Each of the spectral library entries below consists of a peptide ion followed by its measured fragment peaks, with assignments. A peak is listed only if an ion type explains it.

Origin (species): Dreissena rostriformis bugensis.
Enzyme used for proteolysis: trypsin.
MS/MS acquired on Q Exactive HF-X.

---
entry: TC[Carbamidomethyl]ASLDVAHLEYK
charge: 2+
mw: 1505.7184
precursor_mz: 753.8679
peaks:
  110.072: 607  # immonium H
  129.102: 768  # y1-H2O
  130.086: 226  # y1-NH3
  147.113: 591  # y1
  234.090: 299  # a2
  262.086: 1000  # b2
  333.122: 386  # b3
  402.145: 238  # b4-H2O
  552.303: 233  # y4
  689.365: 415  # y5
  760.401: 419  # y6
  859.465: 288  # y7
  974.494: 630  # y8
  1087.578: 297  # y9
  1174.618: 535  # y10
  1245.647: 621  # y11
Chance of being right: 0.99

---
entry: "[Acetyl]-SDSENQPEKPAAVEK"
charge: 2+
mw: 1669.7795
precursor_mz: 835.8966
peaks:
  129.102: 225  # y1-H2O
  130.086: 96  # y1-NH3
  147.113: 191  # y1
  217.081: 79  # a2
  227.066: 154  # b2-H2O
  227.102: 73  # int PE
  240.134: 187  # int PAA
  243.109: 97  # int NQ
  245.075: 73  # b2
  258.144: 248  # y2-H2O
  276.155: 203  # y2
  304.113: 122  # a3
  314.098: 345  # b3-H2O
  331.125: 61  # int SEN
  332.108: 270  # b3
  339.201: 58  # int PAAV
  355.198: 237  # int PEK
  375.224: 133  # y3
  443.141: 407  # b4-H2O
  446.150: 55  # int DSEN
  446.258: 80  # y4
  461.151: 170  # b4
  468.246: 57  # int PAAVE
  484.774: 49  # y9(2+)
  523.286: 63  # int PEKPA
  539.792: 67  # y10-H2O(2+)
  540.292: 117  # y10-NH3(2+)
  557.184: 95  # b5-H2O
  558.169: 55  # b5-NH3
  575.193: 115  # b5
  594.325: 185  # int PEKPAA
  596.334: 73  # y6-H2O
  605.824: 57  # y11(2+)
  614.350: 680  # y6
  686.226: 63  # b6-NH3
  703.251: 178  # b6
  713.860: 97  # y13(2+)
  742.447: 132  # y7
  826.894: 63  # precursor-H2O(2+)
  827.387: 126  # precursor-NH3(2+)
  871.482: 44  # y8
  950.527: 79  # y9-H2O
  968.540: 1000  # y9
  1079.579: 137  # y10-NH3
  1193.605: 39  # y11-NH3
  1210.639: 104  # y11
Chance of being right: 0.99

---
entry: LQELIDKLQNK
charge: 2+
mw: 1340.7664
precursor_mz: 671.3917
peaks:
  101.071: 158  # immonium Q
  129.102: 1000  # y1-H2O
  130.087: 237  # y1-NH3
  147.113: 341  # y1
  225.124: 327  # b2-NH3
  242.150: 927  # b2
  244.130: 81  # y2-NH3
  261.155: 109  # y2
  371.193: 301  # b3
  372.185: 85  # y3-NH3
  502.298: 90  # y4
  745.418: 199  # y6
  858.507: 192  # y7
  971.591: 154  # y8
Chance of being right: 0.99

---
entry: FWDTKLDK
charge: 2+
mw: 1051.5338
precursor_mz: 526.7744
peaks:
  120.081: 1000  # immonium F
  129.102: 664  # y1-H2O
  130.087: 172  # y1-NH3
  147.113: 335  # y1
  159.092: 210  # immonium W
  262.141: 93  # y2
  306.160: 362  # a2
  334.154: 96  # b2
  375.223: 133  # y3
  458.262: 154  # int DTKL
  503.314: 71  # y4
  604.368: 164  # y5
  701.375: 73  # y6-H2O
  719.393: 491  # y6
  905.471: 184  # y7
Chance of being right: 0.99